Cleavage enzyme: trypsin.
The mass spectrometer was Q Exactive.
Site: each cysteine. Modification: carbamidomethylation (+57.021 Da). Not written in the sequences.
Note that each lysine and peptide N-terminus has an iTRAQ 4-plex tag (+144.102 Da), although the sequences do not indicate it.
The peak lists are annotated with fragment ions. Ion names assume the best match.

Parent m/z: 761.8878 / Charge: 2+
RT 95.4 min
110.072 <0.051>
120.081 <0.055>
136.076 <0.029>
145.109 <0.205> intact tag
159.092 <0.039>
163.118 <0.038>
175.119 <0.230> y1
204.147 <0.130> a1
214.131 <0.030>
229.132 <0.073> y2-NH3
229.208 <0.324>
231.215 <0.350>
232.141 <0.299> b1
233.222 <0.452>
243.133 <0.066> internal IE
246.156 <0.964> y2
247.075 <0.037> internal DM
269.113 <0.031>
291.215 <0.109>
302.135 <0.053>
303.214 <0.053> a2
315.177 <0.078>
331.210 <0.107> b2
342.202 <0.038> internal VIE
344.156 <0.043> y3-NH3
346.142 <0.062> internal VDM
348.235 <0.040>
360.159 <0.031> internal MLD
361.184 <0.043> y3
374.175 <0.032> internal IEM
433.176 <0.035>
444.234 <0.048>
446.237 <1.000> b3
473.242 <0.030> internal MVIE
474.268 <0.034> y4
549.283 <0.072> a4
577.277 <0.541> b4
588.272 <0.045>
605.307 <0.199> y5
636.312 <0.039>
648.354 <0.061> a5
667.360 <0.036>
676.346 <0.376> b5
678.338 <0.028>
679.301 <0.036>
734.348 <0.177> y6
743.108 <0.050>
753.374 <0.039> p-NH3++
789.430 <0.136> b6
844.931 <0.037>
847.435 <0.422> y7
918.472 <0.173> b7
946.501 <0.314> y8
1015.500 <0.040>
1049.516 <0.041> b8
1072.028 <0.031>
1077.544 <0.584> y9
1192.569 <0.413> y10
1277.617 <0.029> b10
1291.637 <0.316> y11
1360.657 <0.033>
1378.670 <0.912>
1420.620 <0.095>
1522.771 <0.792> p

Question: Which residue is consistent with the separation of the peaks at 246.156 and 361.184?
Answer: The spacing comes out at 115.028. That corresponds to aspartate (D), residue mass 115.027.

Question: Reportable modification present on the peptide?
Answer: No, nothing to report.

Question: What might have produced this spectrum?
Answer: {"SVDMVIEMLDAR": "confident, 99%"}

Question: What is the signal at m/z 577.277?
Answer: Assignment for m/z 577.277: b4, i.e. the first 4 residues (SVDM), charge 1+.